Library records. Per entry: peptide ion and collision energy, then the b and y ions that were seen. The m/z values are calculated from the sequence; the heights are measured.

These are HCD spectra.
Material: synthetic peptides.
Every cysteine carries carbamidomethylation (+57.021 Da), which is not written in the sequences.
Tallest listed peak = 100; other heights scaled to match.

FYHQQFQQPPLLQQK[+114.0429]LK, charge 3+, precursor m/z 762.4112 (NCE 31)
147.11 7 y(1)
260.20 5 y(2)
352.66 2 b(5)(2+)
426.20 5 b(6)(2+)
448.20 9 b(3)
490.22 11 b(7)(2+)
502.33 7 y(3)
541.34 11 y(8)(2+)
554.25 11 b(8)(2+)
576.26 12 b(4)
589.87 100 y(9)(2+)
602.78 5 b(9)(2+)
630.39 7 y(4)
704.32 21 b(5)
758.45 16 y(5)
851.38 17 b(6)
871.54 21 y(6)
919.52 6 y(14)(2+)
979.44 20 b(7)
984.62 7 y(7)
1081.67 38 y(8)
1107.50 26 b(8)
1178.73 40 y(9)

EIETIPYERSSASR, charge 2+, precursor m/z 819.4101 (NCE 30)
175.12 40 y(1)
243.13 20 b(2)
372.18 15 b(3)
473.22 30 b(4)
507.25 15 y(5)
526.76 40 y(9)(2+)
583.30 10 y(10)(2+)
633.83 100 y(11)(2+)
663.35 15 y(6)
698.35 10 y(12)(2+)
754.89 85 y(13)(2+)
1052.51 40 y(9)
1463.70 15 b(13)

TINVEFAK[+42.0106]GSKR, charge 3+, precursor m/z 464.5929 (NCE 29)
175.12 7 y(1)
215.14 22 b(2)
303.21 2 y(2)
309.19 3 y(5)(2+)
329.18 7 b(3)
344.71 5 y(6)(2+)
390.25 2 y(3)
418.24 17 y(7)(2+)
447.27 22 y(4)
482.76 30 y(8)(2+)
532.30 26 y(9)(2+)
589.32 100 y(10)(2+)
617.37 17 y(5)
645.86 5 y(11)(2+)
688.41 25 y(6)
835.48 34 y(7)
964.52 43 y(8)

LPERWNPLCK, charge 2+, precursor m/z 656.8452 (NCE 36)
147.11 23 y(1)
211.14 10 b(2)
307.14 85 y(2)
340.19 1 b(3)
398.71 41 b(6)(2+)
420.23 5 y(3)
447.24 19 b(7)(2+)
487.26 3 y(7)(2+)
496.29 13 b(4)
503.78 3 b(8)(2+)
517.28 25 y(4)
583.79 1 b(9)(2+)
600.30 30 y(9)(2+)
631.32 2 y(5)
682.37 5 b(5)
796.41 100 b(6)
817.40 1 y(6)
893.46 18 b(7)
973.50 3 y(7)
1006.55 37 b(8)
1102.55 5 y(8)
1166.58 6 b(9)
1199.60 11 y(9)

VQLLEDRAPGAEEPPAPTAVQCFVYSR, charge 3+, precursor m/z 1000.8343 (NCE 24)
228.13 7 b(2)
262.15 2 y(2)
341.22 4 b(3)
425.21 4 y(3)
454.30 1 b(4)
524.28 2 y(4)
640.34 3 b(12)(2+)
664.33 15 y(11)(2+)
671.35 1 y(5)
704.86 7 b(13)(2+)
748.37 2 y(13)(2+)
753.38 5 b(14)(2+)
796.90 100 y(14)(2+)
801.91 3 b(15)(2+)
831.38 3 y(6)
837.43 7 b(16)(2+)
854.47 2 b(7)
925.51 9 b(8)
959.44 5 y(7)
972.00 1 b(19)(2+)
1038.50 4 y(19)(2+)
1058.51 3 y(8)
1129.55 2 y(9)
1150.62 2 b(11)
1230.59 1 y(10)
1274.10 2 y(23)(2+)
1279.66 5 b(12)
1327.65 19 y(11)
1330.64 2 y(24)(2+)
1387.18 4 y(25)(2+)
1398.68 2 y(12)
1408.71 36 b(13)
1495.74 7 y(13)
1592.79 5 y(14)
1673.85 4 b(16)

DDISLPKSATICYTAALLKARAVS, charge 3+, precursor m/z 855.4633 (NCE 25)
631.39 9 y(6)
744.47 9 y(7)
854.42 9 b(16)(2+)
854.97 100 y(16)(2+)
1011.06 45 y(19)(2+)

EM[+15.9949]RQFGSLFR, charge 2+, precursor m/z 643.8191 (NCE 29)
175.12 36 y(1)
505.78 7 y(8)(2+)
579.30 100 y(9)(2+)
726.39 21 y(6)
854.45 21 y(7)
1112.52 7 b(9)

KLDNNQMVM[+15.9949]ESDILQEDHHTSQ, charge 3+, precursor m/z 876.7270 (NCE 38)
147.08 76 y(1)
234.11 31 y(2)
242.19 7 b(2)
293.15 12 b(5)(2+)
335.16 9 y(3)
357.18 16 b(6)(2+)
357.21 18 b(3)
427.18 10 y(7)(2+)
471.26 22 b(4)
472.22 100 y(4)
585.30 22 b(5)
609.27 52 y(5)
610.28 15 b(10)(2+)
713.36 71 b(6)
724.30 24 y(6)
843.36 18 y(14)(2+)
844.40 51 b(7)
853.34 27 y(7)
943.47 43 b(8)
981.40 17 y(8)
1090.50 16 b(9)
1094.49 25 y(9)
1421.60 10 b(12)

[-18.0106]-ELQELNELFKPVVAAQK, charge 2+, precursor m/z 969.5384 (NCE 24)
147.11 22 y(1)
225.12 2 b(2)
275.17 32 y(2)
346.21 39 y(3)
353.18 32 b(3)
417.25 55 y(4)
482.22 82 b(4)
516.31 24 y(5)
595.31 54 b(5)
615.37 6 y(11)(2+)
672.39 23 y(12)(2+)
709.35 12 b(6)
711.89 5 b(12)(2+)
712.44 96 y(7)
728.93 34 y(13)(2+)
761.42 8 b(13)(2+)
793.45 19 y(14)(2+)
796.94 11 b(14)(2+)
832.46 4 b(15)(2+)
838.39 100 b(7)
840.53 54 y(8)
857.48 12 y(15)(2+)
951.48 49 b(8)
987.60 58 y(9)
1098.55 19 b(9)
1100.68 29 y(10)
1229.73 16 y(11)
1343.77 26 y(12)
1456.85 4 y(13)
1521.83 9 b(13)
1592.87 9 b(14)
1663.91 11 b(15)
1791.96 6 b(16)

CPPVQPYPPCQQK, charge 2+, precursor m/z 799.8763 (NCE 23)
147.11 2 y(1)
258.09 9 b(2)
275.17 3 y(2)
355.14 8 b(3)
379.19 1 y(6)(2+)
403.23 1 y(3)
454.21 27 b(4)
573.27 4 y(9)(2+)
582.27 56 b(5)
660.31 5 y(5)
671.33 48 y(11)(2+)
679.32 1 b(6)
719.86 30 y(12)(2+)
757.37 58 y(6)
842.39 26 b(7)
920.43 4 y(7)
939.44 2 b(8)
1017.48 100 y(8)
1145.54 17 y(9)
1196.52 2 b(10)
1244.61 3 y(10)
1324.58 3 b(11)
1341.66 28 y(11)
1452.64 3 b(12)

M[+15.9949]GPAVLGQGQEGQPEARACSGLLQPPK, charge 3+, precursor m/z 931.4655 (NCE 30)
147.11 4 y(1)
205.06 5 b(2)
244.17 12 y(2)
302.12 7 b(3)
341.22 100 y(3)
373.15 22 b(4)
469.28 2 y(4)
472.22 30 b(5)
585.31 12 b(6)
649.36 2 y(12)(2+)
762.40 12 y(14)(2+)
854.94 9 y(16)(2+)
919.46 6 y(17)(2+)
983.49 4 y(18)(2+)
1012.00 20 y(19)(2+)
1076.03 9 y(20)(2+)
1104.54 62 y(21)(2+)
1106.02 12 b(22)(2+)
1161.09 52 y(22)(2+)
1162.56 18 b(23)(2+)
1210.62 14 y(23)(2+)
1246.14 4 y(24)(2+)
1294.67 3 y(25)(2+)
1523.80 2 y(14)

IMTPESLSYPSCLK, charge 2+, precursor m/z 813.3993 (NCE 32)
147.11 7 y(1)
245.13 47 b(2)
260.20 5 y(2)
346.18 16 b(3)
420.23 9 y(3)
507.26 5 y(4)
604.31 100 y(5)
640.81 28 y(11)(2+)
659.31 5 b(6)
691.34 8 y(12)(2+)
767.38 29 y(6)
854.41 46 y(7)
967.49 19 y(8)
1054.52 48 y(9)
1183.57 18 y(10)
1280.62 55 y(11)
1381.67 13 y(12)